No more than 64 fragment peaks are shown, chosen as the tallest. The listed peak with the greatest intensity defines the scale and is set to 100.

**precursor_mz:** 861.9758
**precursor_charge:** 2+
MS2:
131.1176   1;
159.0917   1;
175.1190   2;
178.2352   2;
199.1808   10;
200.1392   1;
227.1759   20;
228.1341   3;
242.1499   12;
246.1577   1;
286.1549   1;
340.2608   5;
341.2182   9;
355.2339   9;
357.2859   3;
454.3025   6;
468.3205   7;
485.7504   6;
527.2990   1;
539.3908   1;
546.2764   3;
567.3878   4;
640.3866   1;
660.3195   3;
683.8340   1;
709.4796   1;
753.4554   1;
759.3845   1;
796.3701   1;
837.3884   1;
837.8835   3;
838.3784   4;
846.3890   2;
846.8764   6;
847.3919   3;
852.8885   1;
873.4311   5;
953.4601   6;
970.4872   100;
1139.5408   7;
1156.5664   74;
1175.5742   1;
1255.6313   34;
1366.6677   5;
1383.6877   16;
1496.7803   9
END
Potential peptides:
- ILLQVWPNVNHYAR (very high, 99%)
PTMs: none
Molecular formula: C81H123N23O19
Calculated mass: 1721.9366 Da
Error: +0.3 ppm
Share of listed intensity explained: 92%
Backbone bonds with an ion: 11 of 13
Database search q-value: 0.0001
Organism: Trichoplusia ni
Stretches of unproven order: H11-Y12
Fragment matches: immonium W = 159.0917, y1+ = 175.1190, a2+ = 199.1808, int. QV-CO = 200.1392, b2+ = 227.1759, int. QV = 228.1341, int. LQ = 242.1499, y2+ = 246.1577, int. VW = 286.1549, b3+ = 340.2608, int. LQV = 341.2182, int. LLQ = 355.2339, int. LLQV = 454.3025, b4+ = 468.3205, y8++ = 485.7504, int. LQVW = 527.2990, a5+ = 539.3908, y4+ = 546.2764, b5+ = 567.3878, y5+ = 660.3195, y11-NH3++ = 683.8340, b6+ = 753.4554, y6+ = 759.3845, y7+ = 873.4311, y8-NH3+ = 953.4601, y8+ = 970.4872, y9-NH3+ = 1139.5408, y9+ = 1156.5664, y10+ = 1255.6313, y11-NH3+ = 1366.6677, y11+ = 1383.6877, y12+ = 1496.7803

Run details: The study's record names Spodoptera frugiperda and Trichoplusia ni. Sample details: strain: High Five; material: cells; extract: tryptic peptides, high pH reversed-phase prefractionated; method: MaxQuant Andromeda peak list, HCD FTMS. Protease: trypsin. The software merged each recognised isotope cluster into one peak at charge 1.